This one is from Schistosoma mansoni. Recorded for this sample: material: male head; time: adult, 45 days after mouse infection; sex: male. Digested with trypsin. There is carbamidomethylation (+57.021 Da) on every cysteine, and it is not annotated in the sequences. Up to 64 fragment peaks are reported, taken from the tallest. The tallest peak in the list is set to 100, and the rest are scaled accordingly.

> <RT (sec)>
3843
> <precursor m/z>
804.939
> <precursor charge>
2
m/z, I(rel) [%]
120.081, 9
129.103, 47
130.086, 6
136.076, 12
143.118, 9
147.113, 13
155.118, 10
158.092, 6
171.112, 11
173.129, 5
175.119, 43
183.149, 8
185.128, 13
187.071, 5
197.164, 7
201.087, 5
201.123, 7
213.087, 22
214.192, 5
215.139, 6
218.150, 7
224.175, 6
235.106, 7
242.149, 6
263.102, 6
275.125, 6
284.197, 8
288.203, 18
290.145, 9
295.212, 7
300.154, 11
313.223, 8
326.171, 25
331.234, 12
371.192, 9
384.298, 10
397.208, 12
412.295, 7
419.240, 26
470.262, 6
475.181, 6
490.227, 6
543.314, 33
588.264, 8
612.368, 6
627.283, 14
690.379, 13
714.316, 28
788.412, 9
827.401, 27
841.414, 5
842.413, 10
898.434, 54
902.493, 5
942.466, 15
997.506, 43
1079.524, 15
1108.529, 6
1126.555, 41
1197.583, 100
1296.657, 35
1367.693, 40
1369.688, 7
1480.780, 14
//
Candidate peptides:
* KLAVAEVALSHAEDR, firm
Modifications: none
Chemical formula: C69H117N21O23
Explained intensity: 60%
Precursor neutral mass: 1607.863 Da
Order not shown by the fragments: A12-E13
Peak annotations: int(AV-CO) 143.118, y1-NH3 158.092, int(AV) 171.112, int(LS-CO) 173.129, y1 175.119, int(LA) 185.128, int(AE) 201.087, int(LS) 201.123, a2 214.192, b2-H2O 224.175, int(AVA) 242.149, int(LAV) 284.197, y2 290.145, b3-H2O 295.212, int(VAE) 300.154, b3 313.223, int(AVAE) 371.192, a4 384.298, b4 412.295, y4 490.227, b6 612.368, y5 627.283, y6 714.316, y7 827.401, y8 898.434, y9 997.506, y10-H2O 1108.529, y10 1126.555, y11 1197.583, y12 1296.657, y13 1367.693, y14 1480.780